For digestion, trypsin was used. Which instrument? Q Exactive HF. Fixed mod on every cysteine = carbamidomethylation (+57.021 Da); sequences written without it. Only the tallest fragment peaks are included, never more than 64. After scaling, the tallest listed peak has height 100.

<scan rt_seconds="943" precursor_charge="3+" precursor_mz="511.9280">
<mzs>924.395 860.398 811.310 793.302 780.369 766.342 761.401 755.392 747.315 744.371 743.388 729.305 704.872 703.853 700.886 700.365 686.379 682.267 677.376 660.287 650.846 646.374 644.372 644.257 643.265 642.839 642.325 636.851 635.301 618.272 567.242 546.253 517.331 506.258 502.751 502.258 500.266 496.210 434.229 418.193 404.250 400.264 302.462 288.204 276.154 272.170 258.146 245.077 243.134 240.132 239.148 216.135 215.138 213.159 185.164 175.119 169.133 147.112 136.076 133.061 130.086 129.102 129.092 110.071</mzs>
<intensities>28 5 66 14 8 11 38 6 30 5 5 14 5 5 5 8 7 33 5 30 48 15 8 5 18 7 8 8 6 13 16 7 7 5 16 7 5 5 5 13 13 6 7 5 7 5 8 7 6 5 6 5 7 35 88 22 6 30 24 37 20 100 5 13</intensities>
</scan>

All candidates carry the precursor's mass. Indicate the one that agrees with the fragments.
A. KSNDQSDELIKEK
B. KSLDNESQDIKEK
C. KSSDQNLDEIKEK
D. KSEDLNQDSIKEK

C

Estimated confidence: 0.99
Peaks accounted for: 147.112 is y1 +K | 276.154 is y2 +E | 404.250 is y3 +K | 517.331 is y4 +I | 646.374 is y5 +E | 761.401 is y6 +D | 216.135 is b2 +KS | 418.193 is b4 +SD | 546.253 is b5 +Q | 660.287 is b6 +N | 129.102 is y1-H2O | 130.086 is y1-NH3 | 258.146 is y2-H2O | 743.388 is y6-H2O | 744.371 is y6-NH3 | 643.265 is b6-NH3 | 506.258 is parent-NH3 3+ | 500.266 is int(EIKE)